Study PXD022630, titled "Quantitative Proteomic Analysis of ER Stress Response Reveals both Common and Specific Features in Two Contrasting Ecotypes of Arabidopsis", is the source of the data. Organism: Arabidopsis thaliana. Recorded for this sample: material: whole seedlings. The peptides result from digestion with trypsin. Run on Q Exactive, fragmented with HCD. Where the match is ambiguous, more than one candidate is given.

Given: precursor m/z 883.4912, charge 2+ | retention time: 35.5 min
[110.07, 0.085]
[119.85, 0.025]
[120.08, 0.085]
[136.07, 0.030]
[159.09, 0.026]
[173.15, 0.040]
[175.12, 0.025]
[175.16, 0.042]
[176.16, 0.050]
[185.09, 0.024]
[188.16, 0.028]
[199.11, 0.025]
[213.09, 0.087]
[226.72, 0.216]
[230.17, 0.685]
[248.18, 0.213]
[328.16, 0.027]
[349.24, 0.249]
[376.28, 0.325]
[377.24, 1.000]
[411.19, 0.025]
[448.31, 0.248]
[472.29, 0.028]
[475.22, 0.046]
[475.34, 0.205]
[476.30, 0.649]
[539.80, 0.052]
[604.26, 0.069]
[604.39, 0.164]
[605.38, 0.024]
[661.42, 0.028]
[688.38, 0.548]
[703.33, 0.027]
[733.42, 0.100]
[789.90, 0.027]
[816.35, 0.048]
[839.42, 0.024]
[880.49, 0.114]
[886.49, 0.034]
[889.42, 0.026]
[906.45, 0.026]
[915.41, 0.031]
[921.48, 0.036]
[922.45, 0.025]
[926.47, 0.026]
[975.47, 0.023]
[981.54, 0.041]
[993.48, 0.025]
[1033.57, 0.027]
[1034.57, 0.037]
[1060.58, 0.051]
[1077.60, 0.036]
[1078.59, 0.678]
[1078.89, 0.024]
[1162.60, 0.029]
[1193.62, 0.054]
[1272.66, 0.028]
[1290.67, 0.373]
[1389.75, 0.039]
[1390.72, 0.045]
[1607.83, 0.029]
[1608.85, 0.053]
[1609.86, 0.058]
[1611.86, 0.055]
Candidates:
1. [TMT6plex]-FVPDPTFEEVK[TMT6plex] [very high]
Modifications: a TMT 6/10/11-plex tag on the N-terminus and a TMT 6/10/11-plex tag on K11
Molecular formula: C78[13C]8H130N14[15N]2O23
Error: -1.4 ppm
Matched intensity: 80%
Backbone bonds with an ion: 10 of 10
Neutral mass: 1764.968 Da
Order taken from the database: none
Fragment assignments:
m/z 376.28: y(1)
m/z 475.34: y(2)
m/z 604.39: y(3)
m/z 733.42: y(4)
m/z 880.49: y(5)
m/z 981.54: y(6)
m/z 1078.59: y(7)
m/z 539.80: y(7)^2+
m/z 1193.62: y(8)
m/z 1290.67: y(9)
m/z 1389.75: y(10)
m/z 377.24: b(1)
m/z 476.30: b(2)
m/z 688.38: b(4)
m/z 886.49: b(6)
m/z 1162.60: b(8)
m/z 1390.72: b(10)
m/z 1060.58: y(7)-H2O
m/z 1272.66: y(9)-H2O
m/z 349.24: a(1)
m/z 448.31: a(2)
m/z 185.09: internal PD-CO
m/z 199.11: internal PT
m/z 213.09: internal PD
m/z 411.19: internal PDPT
m/z 475.22: internal PTFE
m/z 604.26: internal PTFEE
m/z 703.33: internal PTFEEV
m/z 120.08: imm. F
m/z 230.17: cleaved tag